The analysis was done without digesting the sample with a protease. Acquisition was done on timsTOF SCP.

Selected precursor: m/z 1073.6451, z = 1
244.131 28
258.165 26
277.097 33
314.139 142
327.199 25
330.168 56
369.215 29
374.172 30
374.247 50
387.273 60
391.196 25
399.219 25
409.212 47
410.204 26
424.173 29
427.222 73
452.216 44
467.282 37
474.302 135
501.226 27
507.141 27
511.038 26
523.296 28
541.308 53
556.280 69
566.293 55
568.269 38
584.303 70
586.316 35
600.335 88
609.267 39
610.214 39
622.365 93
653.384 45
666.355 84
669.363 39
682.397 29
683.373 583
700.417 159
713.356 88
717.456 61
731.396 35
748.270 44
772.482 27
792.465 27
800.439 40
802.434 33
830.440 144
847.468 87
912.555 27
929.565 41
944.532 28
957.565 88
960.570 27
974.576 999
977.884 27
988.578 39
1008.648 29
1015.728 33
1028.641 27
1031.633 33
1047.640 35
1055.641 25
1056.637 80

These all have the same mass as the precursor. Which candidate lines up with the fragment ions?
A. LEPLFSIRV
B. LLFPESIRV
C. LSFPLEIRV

B. A count of matched b and y ions gives 5 for A, 8 for B and 3 for C.

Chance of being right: 0.99
Fragment annotation: 314.139 is int(PES); 330.168 is int(ESI); 374.172 is int(FPE); 374.247 is b3; 387.273 is y3; 427.222 is int(PESI); 474.302 is y4; 586.316 is y5-NH3; 600.335 is b5; 669.363 is b6-H2O; 682.397 is y6-H2O; 683.373 is y6-NH3; 700.417 is y6; 800.439 is b7; 830.440 is y7-NH3; 847.468 is y7; 960.570 is y8; 1055.641 is precursor-H2O; 1056.637 is precursor-NH3